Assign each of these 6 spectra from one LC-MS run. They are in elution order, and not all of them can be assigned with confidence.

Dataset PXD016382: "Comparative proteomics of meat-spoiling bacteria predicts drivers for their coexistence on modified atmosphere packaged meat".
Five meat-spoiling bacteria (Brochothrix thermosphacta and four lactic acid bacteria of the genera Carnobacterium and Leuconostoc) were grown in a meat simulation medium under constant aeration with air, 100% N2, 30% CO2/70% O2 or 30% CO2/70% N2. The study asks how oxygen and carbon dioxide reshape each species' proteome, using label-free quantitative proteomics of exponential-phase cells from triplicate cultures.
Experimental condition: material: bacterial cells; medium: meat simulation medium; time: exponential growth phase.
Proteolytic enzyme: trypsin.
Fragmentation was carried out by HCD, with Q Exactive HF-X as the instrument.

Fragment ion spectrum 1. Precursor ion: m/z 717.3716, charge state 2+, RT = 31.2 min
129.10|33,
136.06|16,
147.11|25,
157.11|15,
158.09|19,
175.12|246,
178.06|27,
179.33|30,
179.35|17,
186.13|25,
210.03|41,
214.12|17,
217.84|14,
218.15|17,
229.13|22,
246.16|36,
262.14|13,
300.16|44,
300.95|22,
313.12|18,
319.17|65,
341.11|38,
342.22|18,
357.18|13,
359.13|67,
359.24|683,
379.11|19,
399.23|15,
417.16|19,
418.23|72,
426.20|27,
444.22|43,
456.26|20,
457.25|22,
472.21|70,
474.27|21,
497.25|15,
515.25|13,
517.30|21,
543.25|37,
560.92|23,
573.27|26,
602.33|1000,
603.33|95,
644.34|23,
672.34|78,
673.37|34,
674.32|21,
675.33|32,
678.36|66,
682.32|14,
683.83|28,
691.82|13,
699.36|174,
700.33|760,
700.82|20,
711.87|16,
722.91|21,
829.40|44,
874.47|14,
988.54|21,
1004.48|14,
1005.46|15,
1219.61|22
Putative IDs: no confident match
Observed mass: 1432.729 Da

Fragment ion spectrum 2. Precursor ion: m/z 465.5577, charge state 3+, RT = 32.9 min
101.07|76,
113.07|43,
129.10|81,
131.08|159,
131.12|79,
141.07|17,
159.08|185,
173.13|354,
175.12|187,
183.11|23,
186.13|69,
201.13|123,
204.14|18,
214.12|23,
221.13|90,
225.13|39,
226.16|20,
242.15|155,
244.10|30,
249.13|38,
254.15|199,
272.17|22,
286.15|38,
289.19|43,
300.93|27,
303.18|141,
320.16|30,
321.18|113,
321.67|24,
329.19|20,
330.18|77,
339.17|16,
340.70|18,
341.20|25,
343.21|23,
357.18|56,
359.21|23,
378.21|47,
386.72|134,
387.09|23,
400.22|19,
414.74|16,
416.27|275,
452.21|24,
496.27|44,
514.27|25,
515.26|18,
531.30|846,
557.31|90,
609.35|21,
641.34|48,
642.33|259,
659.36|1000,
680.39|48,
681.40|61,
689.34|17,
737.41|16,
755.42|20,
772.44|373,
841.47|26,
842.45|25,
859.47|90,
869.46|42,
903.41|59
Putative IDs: unassigned
Observed mass: 1393.651 Da

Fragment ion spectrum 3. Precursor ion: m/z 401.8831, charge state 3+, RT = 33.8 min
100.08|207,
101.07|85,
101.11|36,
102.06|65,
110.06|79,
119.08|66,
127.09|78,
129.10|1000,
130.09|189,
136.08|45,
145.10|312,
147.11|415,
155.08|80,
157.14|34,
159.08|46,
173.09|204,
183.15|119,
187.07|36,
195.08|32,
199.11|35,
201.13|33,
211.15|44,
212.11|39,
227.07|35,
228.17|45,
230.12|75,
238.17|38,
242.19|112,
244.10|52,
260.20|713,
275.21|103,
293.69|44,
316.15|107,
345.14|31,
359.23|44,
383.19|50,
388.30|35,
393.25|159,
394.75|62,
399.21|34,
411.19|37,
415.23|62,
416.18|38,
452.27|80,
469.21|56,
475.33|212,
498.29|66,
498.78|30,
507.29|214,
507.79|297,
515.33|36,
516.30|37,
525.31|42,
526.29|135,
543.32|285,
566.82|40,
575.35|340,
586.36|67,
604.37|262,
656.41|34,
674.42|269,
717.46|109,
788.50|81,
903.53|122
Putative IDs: not identified
Observed mass: 1202.627 Da

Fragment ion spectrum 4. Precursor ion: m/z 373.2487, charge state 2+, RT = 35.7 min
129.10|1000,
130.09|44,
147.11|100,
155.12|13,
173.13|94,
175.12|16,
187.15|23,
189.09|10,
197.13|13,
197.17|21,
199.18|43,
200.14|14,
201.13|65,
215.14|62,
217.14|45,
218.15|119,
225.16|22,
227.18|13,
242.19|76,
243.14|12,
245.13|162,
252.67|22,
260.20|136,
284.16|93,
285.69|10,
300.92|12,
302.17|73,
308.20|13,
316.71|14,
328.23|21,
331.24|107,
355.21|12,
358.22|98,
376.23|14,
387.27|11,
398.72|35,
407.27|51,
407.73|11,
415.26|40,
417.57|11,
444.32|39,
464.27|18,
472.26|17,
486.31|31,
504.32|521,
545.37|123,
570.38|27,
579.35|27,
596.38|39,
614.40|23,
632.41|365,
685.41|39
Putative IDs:
1) ISTIIAK - 98%
Modifications: none
Calculated mass: 744.4745 Da
Observed mass: 744.483 Da
Interpreted peaks: 147.11 (y1 +K); 218.15 (y2 +A); 331.24 (y3 +I); 444.32 (y4 +I); 545.37 (y5 +T); 632.41 (y6 +S); 201.13 (b2 +IS); 302.17 (b3 +T); 415.26 (b4 +I); 129.10 (y1-H2O); 130.09 (y1-NH3); 200.14 (y2-H2O); 614.40 (y6-H2O); 284.16 (b3-H2O); 173.13 (a2); 387.27 (a4); 328.23 (internal-TII)

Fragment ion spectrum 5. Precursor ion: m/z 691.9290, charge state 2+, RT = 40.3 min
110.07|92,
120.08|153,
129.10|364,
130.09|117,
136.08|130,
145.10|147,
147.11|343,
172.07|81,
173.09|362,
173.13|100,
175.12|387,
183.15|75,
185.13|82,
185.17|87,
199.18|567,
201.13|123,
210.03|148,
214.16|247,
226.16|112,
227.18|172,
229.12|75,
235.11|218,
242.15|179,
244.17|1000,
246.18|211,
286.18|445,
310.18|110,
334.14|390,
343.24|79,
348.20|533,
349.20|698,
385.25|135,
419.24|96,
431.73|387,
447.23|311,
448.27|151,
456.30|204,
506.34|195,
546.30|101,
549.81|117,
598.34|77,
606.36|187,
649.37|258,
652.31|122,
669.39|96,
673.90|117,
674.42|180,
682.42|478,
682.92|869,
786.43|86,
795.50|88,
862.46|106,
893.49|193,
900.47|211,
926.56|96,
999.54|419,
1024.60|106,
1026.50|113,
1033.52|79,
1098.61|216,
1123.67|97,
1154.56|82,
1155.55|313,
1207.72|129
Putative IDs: no peptide assigned
Observed mass: 1381.843 Da

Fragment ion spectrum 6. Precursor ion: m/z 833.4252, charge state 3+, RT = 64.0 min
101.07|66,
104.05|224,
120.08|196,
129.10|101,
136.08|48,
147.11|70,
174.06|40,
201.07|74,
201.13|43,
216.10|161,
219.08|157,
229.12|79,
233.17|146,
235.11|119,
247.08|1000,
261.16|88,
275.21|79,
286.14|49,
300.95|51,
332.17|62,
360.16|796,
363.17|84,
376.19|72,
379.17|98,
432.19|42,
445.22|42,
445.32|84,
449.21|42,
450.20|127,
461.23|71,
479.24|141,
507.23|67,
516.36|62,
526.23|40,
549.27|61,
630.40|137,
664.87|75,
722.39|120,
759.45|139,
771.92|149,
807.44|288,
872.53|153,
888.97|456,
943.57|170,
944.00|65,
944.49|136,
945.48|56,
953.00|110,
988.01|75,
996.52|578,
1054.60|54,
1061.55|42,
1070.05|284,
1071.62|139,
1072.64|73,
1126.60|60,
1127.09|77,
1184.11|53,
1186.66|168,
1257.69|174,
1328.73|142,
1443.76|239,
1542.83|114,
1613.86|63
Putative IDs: no reliable match
Observed mass: 2497.254 Da